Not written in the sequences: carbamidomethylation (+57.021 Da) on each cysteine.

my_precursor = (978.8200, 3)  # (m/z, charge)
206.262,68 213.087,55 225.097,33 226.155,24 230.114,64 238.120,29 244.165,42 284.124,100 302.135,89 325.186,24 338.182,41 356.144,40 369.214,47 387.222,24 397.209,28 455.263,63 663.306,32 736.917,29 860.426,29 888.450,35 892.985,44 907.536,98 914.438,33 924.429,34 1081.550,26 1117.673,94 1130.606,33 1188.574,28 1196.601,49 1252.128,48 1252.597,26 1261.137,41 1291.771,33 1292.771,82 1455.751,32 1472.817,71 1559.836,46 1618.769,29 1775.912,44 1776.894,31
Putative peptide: ETAIQTEDSAISESPEEPLPNLKPKPN
ID confidence: fairly confident
Modified residues: none
Molecular formula: C126H204N32O48
Precursor mass error: -4.2 ppm
Share of listed intensity explained: 57%
Protein: Cordon-bleu protein-like 1 (COBLL1, Q53SF7)
Protein positions: 775-801
Protein's organism: Homo sapiens
Residues the ladder does not order: E1-A3, I4-Q5, T6-E7, D8-I11, S12-E13, P15-E17, P18-L19, P20-K23, P24-K25, P26-N27
Marked peaks:
206.262,68 [none] 213.087,55 [b2-H2O] 225.097,33 [none] 226.155,24 [internal KP] 230.114,64 [y2] 238.120,29 [none] 244.165,42 [none] 284.124,100 [b3-H2O] 302.135,89 [b3] 325.186,24 [internal LPN] 338.182,41 [none] 356.144,40 [internal PEE] 369.214,47 [none] 387.222,24 [none] 397.209,28 [b4-H2O] 455.263,63 [y4] 663.306,32 [none] 736.917,29 [y13(2+)] 860.426,29 [none] 888.450,35 [y16(2+)] 892.985,44 [none] 907.536,98 [y8] 914.438,33 [none] 924.429,34 [none] 1081.550,26 [y20(2+)] 1117.673,94 [y10] 1130.606,33 [none] 1188.574,28 [none] 1196.601,49 [y22(2+)] 1252.128,48 [y23-NH3(2+)] 1252.597,26 [none] 1261.137,41 [none] 1291.771,33 [none] 1292.771,82 [none] 1455.751,32 [none] 1472.817,71 [y13] 1559.836,46 [y14] 1618.769,29 [none] 1775.912,44 [y16] 1776.894,31 [none]

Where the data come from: The specimen is from Homo sapiens. Cells lysed in SDS buffer, briefly run on NuPAGE gel, in-gel trypsin digestion; nanoACQUITY UPLC BEH C18 245 min gradient, Q Exactive Plus or HF, top-20 DDA; MaxQuant LFQ. Conditions of this sample: strain: OVISE; material: cultured cells; genotype: ARID1A mutant with tet-inducible wild-type ARID1A; treatment: doxycycline (ARID1A induction); dose: 1 µg/ml; time: 96 h; medium: RPMI 1640 with 10% fetal calf serum. MS2 fragmentation method: HCD.